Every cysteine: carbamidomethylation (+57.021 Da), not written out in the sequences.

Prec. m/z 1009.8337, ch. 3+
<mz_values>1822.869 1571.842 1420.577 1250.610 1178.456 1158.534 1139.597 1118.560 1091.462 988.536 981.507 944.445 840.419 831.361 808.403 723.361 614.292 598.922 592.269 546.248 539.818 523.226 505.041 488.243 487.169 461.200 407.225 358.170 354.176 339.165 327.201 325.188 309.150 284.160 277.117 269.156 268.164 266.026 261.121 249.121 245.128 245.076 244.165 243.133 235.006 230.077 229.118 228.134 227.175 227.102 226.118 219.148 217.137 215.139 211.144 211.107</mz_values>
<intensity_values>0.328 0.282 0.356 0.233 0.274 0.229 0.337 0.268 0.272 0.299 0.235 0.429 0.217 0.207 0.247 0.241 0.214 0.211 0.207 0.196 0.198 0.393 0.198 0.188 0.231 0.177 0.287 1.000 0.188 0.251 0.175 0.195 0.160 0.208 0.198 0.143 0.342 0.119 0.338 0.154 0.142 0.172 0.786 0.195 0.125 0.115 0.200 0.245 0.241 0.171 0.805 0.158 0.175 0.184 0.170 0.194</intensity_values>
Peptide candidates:
  LDTSGHGYLM(ox)VDDILEIGTSLFNIYPK - highly likely
Elemental formula: C137H211N31O44S
Intensity explained: 23%
Bond coverage: 8 of 26
Measured neutral mass: 3026.479 Da
Explained peaks: 211.107 -> b2-H2O; 229.118 -> b2; 244.165 -> y2; 407.225 -> y3; 546.248 -> b10++; 831.361 -> b8; 944.445 -> b9; 1091.462 -> b10; 1139.597 -> y10; 1420.577 -> b13

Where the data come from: Source species: Schistosoma mansoni. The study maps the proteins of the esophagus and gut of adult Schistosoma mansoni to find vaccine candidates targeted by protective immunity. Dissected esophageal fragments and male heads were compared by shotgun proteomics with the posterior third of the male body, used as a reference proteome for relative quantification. Sample conditions: material: male head; time: adult, 45 days after mouse infection; sex: male. The enzyme used for digestion was trypsin.